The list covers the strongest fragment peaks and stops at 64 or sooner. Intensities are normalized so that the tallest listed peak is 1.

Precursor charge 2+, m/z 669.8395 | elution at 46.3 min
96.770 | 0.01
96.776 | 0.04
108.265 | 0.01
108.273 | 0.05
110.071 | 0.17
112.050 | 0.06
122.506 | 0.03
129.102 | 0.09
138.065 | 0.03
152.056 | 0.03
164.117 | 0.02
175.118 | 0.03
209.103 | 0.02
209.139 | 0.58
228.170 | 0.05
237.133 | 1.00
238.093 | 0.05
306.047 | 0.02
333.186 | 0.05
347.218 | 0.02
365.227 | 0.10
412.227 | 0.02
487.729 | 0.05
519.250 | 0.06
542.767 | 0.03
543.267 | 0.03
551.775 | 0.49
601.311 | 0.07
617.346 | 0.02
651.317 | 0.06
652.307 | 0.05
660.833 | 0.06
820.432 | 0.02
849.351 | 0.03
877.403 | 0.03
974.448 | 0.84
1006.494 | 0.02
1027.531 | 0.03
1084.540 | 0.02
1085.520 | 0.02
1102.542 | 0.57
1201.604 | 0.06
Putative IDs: {"HVKPTQEGETGR": 0.99}
Formula: C55H91N19O20
Monoisotopic mass: 1337.6688 Da
Bonds covered: 7 of 11
Residues the ladder does not order: T5-E7, G8-E9, T10-G11
Peak assignments:
237.13 → b2
974.45 → y9
209.14 → a2
1102.54 → y10
551.78 → y10++
110.07 → Imm-H
365.23 → b3
601.31 → y11++
660.83 → prec-H2O++
519.25 → y5
1201.60 → y11
487.73 → y9++
333.19 → y3
228.17 → internal VK
543.27 → y10-NH3++
877.40 → y8
542.77 → y10-H2O++
175.12 → y1
1085.52 → y10-NH3
347.22 → b3-H2O
1084.54 → y10-H2O
820.43 → b7
1006.49 → b9

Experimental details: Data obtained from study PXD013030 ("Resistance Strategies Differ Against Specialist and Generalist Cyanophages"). Recorded for this sample: organism: Synechococcus; treatment: cyanophage infection. Protease: trypsin. For these measurements the instrument was Q Exactive and fragmentation was done by HCD.